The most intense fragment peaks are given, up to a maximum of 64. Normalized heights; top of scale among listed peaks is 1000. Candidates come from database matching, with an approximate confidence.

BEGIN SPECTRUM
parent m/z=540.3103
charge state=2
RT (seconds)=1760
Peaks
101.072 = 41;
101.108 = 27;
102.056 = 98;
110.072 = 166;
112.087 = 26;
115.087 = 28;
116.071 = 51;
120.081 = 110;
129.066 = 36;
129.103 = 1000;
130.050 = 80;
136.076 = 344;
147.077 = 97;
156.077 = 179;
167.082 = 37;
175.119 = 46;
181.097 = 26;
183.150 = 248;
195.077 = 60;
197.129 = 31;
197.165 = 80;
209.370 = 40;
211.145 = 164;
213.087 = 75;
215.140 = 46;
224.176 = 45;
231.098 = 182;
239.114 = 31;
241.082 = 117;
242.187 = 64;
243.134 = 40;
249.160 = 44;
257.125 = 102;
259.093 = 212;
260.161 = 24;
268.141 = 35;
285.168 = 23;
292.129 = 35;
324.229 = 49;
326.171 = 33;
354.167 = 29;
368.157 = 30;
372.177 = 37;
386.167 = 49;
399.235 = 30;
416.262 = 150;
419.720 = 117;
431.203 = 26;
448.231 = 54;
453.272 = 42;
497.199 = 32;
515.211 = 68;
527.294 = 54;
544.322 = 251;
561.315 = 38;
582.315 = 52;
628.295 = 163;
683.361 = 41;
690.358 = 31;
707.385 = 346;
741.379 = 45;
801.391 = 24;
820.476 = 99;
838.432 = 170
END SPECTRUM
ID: KIPIIEETH
Est. probability: 0.99
Calculated monoisotopic mass: 1078.6023 Da; Cleavages seen: 7 of 8; Residues the ladder does not order: K1-I2
Marked peaks:
156.077 → y_1
257.125 → y_2
386.167 → y_3
515.211 → y_4
628.295 → y_5
741.379 → y_6
838.432 → y_7
419.720 → y_7^2
242.187 → b_2
239.114 → y_2-H2O
368.157 → y_3-H2O
497.199 → y_4-H2O
224.176 → b_2-H2O
101.108 → a_1
324.229 → internal IPI
354.167 → internal IEE-H2O
372.177 → internal IEE
453.272 → internal PIIE
582.315 → internal PIIEE
683.361 → internal PIIEET
102.056 → imm E
110.072 → imm H

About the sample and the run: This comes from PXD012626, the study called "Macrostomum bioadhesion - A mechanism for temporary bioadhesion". Sample: Macrostomum lignano. The peptides result from digestion with Lys-N. Mass spectrometer: Q Exactive. Fragmentation method: HCD.